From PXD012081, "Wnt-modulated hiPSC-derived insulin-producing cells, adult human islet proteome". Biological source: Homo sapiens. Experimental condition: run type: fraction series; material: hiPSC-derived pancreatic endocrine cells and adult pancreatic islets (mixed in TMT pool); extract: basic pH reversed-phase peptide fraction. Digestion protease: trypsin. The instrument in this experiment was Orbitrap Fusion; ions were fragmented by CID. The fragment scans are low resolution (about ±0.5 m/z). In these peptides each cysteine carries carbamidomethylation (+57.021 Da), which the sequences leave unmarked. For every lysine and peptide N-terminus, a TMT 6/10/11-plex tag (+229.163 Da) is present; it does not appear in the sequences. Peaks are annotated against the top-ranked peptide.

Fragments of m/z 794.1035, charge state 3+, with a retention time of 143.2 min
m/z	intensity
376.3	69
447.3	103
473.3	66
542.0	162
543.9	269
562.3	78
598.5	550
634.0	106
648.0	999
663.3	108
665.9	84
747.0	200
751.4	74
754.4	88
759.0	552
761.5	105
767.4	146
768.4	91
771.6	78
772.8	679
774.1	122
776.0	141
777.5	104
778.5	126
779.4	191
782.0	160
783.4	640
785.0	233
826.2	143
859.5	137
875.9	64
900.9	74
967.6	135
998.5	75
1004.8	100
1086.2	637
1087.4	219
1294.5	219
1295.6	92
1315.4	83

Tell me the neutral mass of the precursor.
First m/z − 1.00728, then × 3: 2379.289 Da.

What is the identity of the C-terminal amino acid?
Lysine, i.e. K.

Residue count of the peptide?
16 residues in total.

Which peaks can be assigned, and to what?
376.3  y1 +K
447.3  y2 +A
562.3  y3 +D
663.3  y4 +T
826.2  y5 +Y
1086.2  y7 +PY
875.9  y13²⁺
998.5  y15²⁺ +ML
542.0  b7²⁺
598.5  b8²⁺ +L
1294.5  b9 +V
648.0  b9²⁺
859.5  b12²⁺ +PYY
967.6  b14²⁺ +TD
900.9  b13-H2O²⁺
1087.4  y7+i
1295.6  b9+i

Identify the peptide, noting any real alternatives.
RMLPPEELVPYYTDAK
Confidence in the match: almost certain
Could also be: none in contention

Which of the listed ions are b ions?
b7, b8, b9, b12 and b14.

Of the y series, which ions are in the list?
y1, y2, y3, y4, y5, y7, y13 and y15.

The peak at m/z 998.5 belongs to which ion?
At m/z 998.5: y15²⁺, corresponding to the last 15 residues (MLPPEELVPYYTDAK), charge 2+.

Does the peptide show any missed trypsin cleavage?
missed=1; after R1.